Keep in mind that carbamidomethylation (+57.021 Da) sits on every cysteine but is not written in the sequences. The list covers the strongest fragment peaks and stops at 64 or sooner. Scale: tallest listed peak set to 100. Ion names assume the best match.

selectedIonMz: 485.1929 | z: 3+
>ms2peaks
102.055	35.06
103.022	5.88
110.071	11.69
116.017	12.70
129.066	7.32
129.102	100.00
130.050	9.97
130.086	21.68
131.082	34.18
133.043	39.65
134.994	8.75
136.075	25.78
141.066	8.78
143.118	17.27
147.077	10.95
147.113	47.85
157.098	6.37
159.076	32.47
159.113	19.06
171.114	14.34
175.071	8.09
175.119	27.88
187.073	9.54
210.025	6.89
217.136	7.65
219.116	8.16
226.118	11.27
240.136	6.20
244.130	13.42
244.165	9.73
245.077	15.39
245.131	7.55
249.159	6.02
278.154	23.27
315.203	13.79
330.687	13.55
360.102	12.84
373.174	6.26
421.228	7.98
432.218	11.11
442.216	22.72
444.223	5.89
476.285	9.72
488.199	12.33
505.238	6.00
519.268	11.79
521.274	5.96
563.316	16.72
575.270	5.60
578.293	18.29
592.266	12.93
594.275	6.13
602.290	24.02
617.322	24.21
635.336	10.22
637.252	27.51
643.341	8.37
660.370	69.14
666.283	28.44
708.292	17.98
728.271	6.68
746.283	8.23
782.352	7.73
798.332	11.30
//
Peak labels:
* 147.11 = y1
* 278.15 = y2
* 637.25 = y5
* 708.29 = y6
* 244.13 = b2
* 373.17 = b3
* 488.20 = b4
* 746.28 = b6
* 129.10 = y1-H2O
* 130.09 = y1-NH3
* 226.12 = b2-H2O
* 728.27 = b6-H2O
* 102.06 = imm(E)
First choice: KDEDEEADEDMK [0.99]
Error: +0.4 ppm
Cleavages seen: 7 of 11
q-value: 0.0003
Protein: Proteasome subunit alpha type-3 (PRE9, P23638)
Organism: Saccharomyces cerevisiae
Measured neutral mass: 1452.557 Da
Order not fixed by the main ion series: K1-D2, D8-D10

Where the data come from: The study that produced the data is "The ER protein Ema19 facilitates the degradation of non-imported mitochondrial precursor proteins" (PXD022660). Species listed for the study: Chlamydomonas reinhardtii and Saccharomyces cerevisiae. Sample details: material: cell lysate; medium: full medium with 2% glucose; extract: GFP-Trap co-immunoprecipitation, on-bead tryptic digest. Enzyme used for proteolysis: trypsin. Measurements were performed with Q Exactive HF as the instrument. Processing: isotope clusters collapsed and converted to charge 1; other peaks left as measured.